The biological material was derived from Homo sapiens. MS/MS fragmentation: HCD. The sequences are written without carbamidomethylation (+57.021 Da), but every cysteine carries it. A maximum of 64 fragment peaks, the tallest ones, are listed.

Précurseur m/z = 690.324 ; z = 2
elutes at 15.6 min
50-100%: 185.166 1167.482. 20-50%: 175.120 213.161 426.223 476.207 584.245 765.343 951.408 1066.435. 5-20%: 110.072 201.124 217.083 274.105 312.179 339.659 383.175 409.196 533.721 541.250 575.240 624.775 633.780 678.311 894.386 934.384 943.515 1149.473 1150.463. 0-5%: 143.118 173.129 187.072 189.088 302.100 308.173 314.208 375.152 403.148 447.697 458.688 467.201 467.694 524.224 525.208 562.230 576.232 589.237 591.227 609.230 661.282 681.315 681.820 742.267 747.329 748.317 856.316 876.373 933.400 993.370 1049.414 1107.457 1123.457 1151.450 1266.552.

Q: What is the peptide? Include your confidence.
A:
1) IVTDGESHDNHR (prob. 99%)

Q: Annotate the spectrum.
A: 110.072 imm. H; 173.129 VT-CO internal; 175.120 y1; 185.166 a2; 187.072 GE internal; 189.088 TD-CO internal; 201.124 VT internal; 213.161 b2; 217.083 TD internal; 274.105 TDG internal; 302.100 DGE internal; 312.179 y2; 314.208 b3; 383.175 y6++; 403.148 TDGE internal; 409.196 y3-NH3; 426.223 y3; 447.697 y7++; 467.201 y8-H2O++; 467.694 y8-NH3++; 476.207 y8++; 524.224 y4-NH3; 525.208 y9-NH3++; 533.721 y9++; 541.250 y4; 575.240 y10-H2O++; 584.245 y10++; 624.775 y11-H2O++; 633.780 y11++; 661.282 y5-NH3; 678.311 y5; 681.315 precursor-H2O++; 747.329 y6-H2O; 748.317 y6-NH3; 765.343 y6; 876.373 y7-H2O; 894.386 y7; 933.400 y8-H2O; 934.384 y8-NH3; 951.408 y8; 1049.414 y9-NH3; 1066.435 y9; 1149.473 y10-H2O; 1150.463 y10-NH3; 1167.482 y10; 1266.552 y11